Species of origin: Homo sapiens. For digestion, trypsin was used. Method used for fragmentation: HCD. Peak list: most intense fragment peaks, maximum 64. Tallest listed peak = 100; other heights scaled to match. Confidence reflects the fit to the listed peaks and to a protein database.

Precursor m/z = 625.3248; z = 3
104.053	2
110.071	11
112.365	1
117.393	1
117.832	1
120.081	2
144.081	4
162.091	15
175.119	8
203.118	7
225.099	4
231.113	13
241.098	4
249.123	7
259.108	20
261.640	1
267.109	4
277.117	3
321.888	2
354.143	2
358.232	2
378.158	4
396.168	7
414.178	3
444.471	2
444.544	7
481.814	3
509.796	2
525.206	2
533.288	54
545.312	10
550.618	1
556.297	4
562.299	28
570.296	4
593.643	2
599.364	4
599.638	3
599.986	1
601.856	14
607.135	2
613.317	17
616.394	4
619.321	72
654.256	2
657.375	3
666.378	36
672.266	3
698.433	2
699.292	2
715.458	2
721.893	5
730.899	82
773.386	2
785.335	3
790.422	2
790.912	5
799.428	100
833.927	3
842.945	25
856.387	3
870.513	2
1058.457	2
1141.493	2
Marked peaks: y1 at 175.119 | y5 at 616.394 | y6 at 715.458 | y6++ at 358.232 | y9++ at 509.796 | y10++ at 545.312 | y11++ at 601.856 | y12++ at 666.378 | y13++ at 730.899 | y14++ at 799.428 | y14+++ at 533.288 | y15++ at 842.945 | y15+++ at 562.299 | b2 at 277.117 | b3 at 414.178 | b5 at 672.266 | b7 at 856.387 | b9 at 1058.457 | y5-NH3 at 599.364 | y6-NH3 at 698.433 | y8-NH3 at 870.513 | y12-H2O++ at 657.375 | y13-H2O++ at 721.893 | y14-H2O++ at 790.422 | y14-NH3++ at 790.912 | b2-H2O at 259.108 | b3-H2O at 396.168 | b4-H2O at 525.206 | b5-H2O at 654.256 | b10-H2O at 1141.493 | a1 at 162.091 | a2 at 249.123 | precursor-H2O+++ at 619.321 | int SH at 225.099 | int HE at 267.109 | int SHE at 354.143 | imm M at 104.053 | imm H at 110.071 | imm F at 120.081
Peptide: (+42.01)-FSHEEIAMATVTALRR
Conf.: very strong
Protein match: Fructose-bisphosphate aldolase A (ALDOA, P04075)
Position in protein: 244-259
Taxon: Homo sapiens
Neutral mass: 1872.953 Da
Order not shown by the fragments: M8-A9, T12-R15